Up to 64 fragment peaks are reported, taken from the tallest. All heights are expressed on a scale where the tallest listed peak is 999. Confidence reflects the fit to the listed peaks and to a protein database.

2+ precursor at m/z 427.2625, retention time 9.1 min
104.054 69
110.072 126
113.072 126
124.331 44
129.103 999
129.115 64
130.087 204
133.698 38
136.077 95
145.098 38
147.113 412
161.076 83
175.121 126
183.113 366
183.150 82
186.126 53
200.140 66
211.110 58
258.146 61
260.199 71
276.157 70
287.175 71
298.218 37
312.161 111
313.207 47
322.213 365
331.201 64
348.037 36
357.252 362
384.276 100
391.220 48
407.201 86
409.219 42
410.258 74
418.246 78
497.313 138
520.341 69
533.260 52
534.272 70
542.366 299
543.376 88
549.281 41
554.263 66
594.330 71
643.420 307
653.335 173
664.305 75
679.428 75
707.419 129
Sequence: (-17.03)-QVTGKPIK, 0.98
PTMs: cyclisation to pyroglutamate on the N-terminus; Formula: C39H68N10O11; Precursor mass error: +4.1 ppm; Cleavages seen: 5 of 7; Order not shown by the fragments: Q1-V2, G4-K5
Peak assignments: 147.113 = y1; 260.199 = y2; 357.252 = y3; 542.366 = y5; 643.420 = y6; 322.213 = y6 2+; 211.110 = b2; 312.161 = b3; 594.330 = b6; 707.419 = b7; 129.103 = y1-H2O; 130.087 = y1-NH3; 313.207 = y6-H2O 2+; 183.113 = a2; 186.126 = internal GK; 258.146 = internal VTG; 287.175 = internal TGK

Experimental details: Recorded for this sample: material: cells; genotype: wild type; treatment: electron donor: ethanol; dose: 20 mM; medium: sulfate basal medium with cobalt and vitamin B12; time: mid-exponential phase. Digestion protease: trypsin. Mass spectrometer: Orbitrap Exploris 480. Fragmentation method: HCD.